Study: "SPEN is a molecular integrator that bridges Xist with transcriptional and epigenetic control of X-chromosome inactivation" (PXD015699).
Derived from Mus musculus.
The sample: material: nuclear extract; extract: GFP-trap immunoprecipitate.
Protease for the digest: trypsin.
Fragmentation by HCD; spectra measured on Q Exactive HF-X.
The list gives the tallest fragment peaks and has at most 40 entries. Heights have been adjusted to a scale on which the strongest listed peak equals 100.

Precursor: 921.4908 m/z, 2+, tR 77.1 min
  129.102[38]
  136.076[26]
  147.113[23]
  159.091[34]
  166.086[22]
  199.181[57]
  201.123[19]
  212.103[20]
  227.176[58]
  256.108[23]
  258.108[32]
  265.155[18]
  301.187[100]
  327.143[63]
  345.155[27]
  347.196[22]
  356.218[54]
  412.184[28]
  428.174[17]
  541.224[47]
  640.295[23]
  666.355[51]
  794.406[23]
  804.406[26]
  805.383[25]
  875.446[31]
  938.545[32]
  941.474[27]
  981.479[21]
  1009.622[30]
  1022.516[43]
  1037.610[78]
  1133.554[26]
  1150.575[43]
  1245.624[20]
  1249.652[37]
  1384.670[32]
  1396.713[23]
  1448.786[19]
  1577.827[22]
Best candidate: LLELQNARVPNAEEVF
How sure: very strong, 99%
Other candidates: none close
Calculated mass: 1840.9683 Da
Intensity explained: 37%
Bond coverage: 8 of 15
Protein: Threonine--tRNA ligase, mitochondrial (Tars2, Q3UQ84)
Organism: Mus musculus
Precursor neutral mass: 1840.967 Da
Ions assigned:
  129.102[38] (?)
  136.076[26] (?)
  147.113[23] (?)
  159.091[34] (?)
  166.086[22] (y1)
  199.181[57] (a2)
  201.123[19] (?)
  212.103[20] (?)
  227.176[58] (b2)
  256.108[23] (?)
  258.108[32] (?)
  265.155[18] (y2)
  301.187[100] (?)
  327.143[63] (?)
  345.155[27] (?)
  347.196[22] (?)
  356.218[54] (b3)
  412.184[28] (int(PNAE))
  428.174[17] (?)
  541.224[47] (int(PNAEE))
  640.295[23] (int(PNAEEV))
  666.355[51] (?)
  794.406[23] (?)
  804.406[26] (?)
  805.383[25] (?)
  875.446[31] (?)
  938.545[32] (b8)
  941.474[27] (?)
  981.479[21] (?)
  1009.622[30] (a9)
  1022.516[43] (?)
  1037.610[78] (b9)
  1133.554[26] (?)
  1150.575[43] (?)
  1245.624[20] (y11)
  1249.652[37] (?)
  1384.670[32] (?)
  1396.713[23] (?)
  1448.786[19] (b13)
  1577.827[22] (b14)
Probable co-eluting peptide: STGEAFVQFASQEIAEK/2 at m/z 921.45, with y1 (147.113) | y3 (347.196) | y7 (804.406) | y8 (875.446) | y9 (1022.516) | y10 (1150.575) | y12 (1396.713)